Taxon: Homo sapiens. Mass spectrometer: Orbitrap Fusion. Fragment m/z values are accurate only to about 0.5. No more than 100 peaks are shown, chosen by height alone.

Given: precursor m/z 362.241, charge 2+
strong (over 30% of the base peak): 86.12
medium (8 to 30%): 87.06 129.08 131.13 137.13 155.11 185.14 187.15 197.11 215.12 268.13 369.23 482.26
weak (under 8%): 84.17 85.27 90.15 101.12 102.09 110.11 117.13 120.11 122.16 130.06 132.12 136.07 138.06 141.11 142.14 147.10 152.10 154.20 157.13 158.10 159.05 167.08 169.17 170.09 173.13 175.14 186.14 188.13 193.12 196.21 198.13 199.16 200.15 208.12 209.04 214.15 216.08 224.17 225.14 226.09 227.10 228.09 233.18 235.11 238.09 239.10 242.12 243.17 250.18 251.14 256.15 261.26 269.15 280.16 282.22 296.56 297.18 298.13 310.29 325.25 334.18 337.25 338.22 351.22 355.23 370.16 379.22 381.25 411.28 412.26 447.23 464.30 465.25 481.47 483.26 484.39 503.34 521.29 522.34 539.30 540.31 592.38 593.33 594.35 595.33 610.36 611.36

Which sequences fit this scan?
IGAAILR(+10.01) (high)

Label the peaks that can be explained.
- 167.08: y1-H2O+
- 185.14: y1+
- 214.15: a3+
- 242.12: b3+
- 280.16: y2-H2O+
- 298.13: y2+
- 411.28: y3+
- 412.26: y3+ isotope
- 482.26: y4+
- 483.26: y4+ isotope
- 539.30: b6+
- 540.31: b6+ isotope
- 593.33: y6-NH3+
- 610.36: y6+

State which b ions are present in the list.
b3 and b6.

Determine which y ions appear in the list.
y1, y2, y3, y4 and y6.